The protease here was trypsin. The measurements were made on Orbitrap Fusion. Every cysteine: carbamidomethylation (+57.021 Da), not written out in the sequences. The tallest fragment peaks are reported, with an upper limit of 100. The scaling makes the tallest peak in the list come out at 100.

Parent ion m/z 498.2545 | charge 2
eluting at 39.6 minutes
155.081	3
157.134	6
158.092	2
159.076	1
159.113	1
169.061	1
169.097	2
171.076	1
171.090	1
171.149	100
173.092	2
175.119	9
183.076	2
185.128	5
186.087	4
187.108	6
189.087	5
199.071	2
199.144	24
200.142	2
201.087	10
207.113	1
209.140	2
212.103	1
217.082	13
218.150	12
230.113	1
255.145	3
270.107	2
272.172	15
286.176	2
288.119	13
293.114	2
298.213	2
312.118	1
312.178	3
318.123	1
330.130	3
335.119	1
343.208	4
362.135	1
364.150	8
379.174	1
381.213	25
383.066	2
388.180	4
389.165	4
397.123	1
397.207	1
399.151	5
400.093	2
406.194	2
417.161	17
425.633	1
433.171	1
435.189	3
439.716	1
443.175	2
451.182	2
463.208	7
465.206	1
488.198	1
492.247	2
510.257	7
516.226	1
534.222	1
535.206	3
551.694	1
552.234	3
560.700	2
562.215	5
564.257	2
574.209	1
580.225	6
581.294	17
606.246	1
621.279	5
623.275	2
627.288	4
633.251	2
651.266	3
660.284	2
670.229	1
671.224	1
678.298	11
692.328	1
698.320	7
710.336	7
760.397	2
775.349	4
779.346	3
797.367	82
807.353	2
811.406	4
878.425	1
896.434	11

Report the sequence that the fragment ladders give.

For the precursor at m/z 498.2545 in charge state 2+, the neutral mass is 994.494 Da.

y series, reading in from the C-terminus, initial value water plus a proton (19.018):
y2 218.150: +199.132 = a gap (could be A + K, in either order)
y3 381.213: +163.063 = Y
y4 510.257: +129.044 = E
y5 581.294: +71.037 = A
y6 710.336: +129.042 = E
y7 797.367: +87.031 = S
y8 896.434: +99.067 = V
Gap from the last y ion to MH+: 99.07 = V

b series from the N-terminal end, starting value H+ (1.007):
b2 199.144: +198.137 = perhaps V + V
b3 286.176: +87.032 = S

That gives VVSEAEY[gap 199.132]; these steps do not settle the rest.

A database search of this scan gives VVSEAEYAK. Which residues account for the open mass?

199.132: AK, 199.132 by calculation
Whole peptide: calculated 994.497 Da, measured 994.494.

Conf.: confident, 99%
Identified fragments:
218.150,y2
381.213,y3
510.257,y4
581.294,y5
710.336,y6
797.367,y7
896.434,y8
199.144,b2
286.176,b3
492.247,y4-H2O
692.328,y6-H2O
878.425,y8-H2O
439.716,y8-H2O 2+
397.207,b4-H2O
171.149,a2
159.113,int(VS-CO)
169.097,int(VS-H2O)
173.092,int(EA-CO)
183.076,int(EA-H2O)
187.108,int(VS)
189.087,int(SE-CO)
199.071,int(SE-H2O)
201.087,int(EA)
217.082,int(SE)
270.107,int(SEA-H2O)
288.119,int(SEA)
293.114,int(EY)
312.118,int(EAE-H2O)
330.130,int(EAE)
364.150,int(AEY)
417.161,int(SEAE)
435.189,int(AEYA)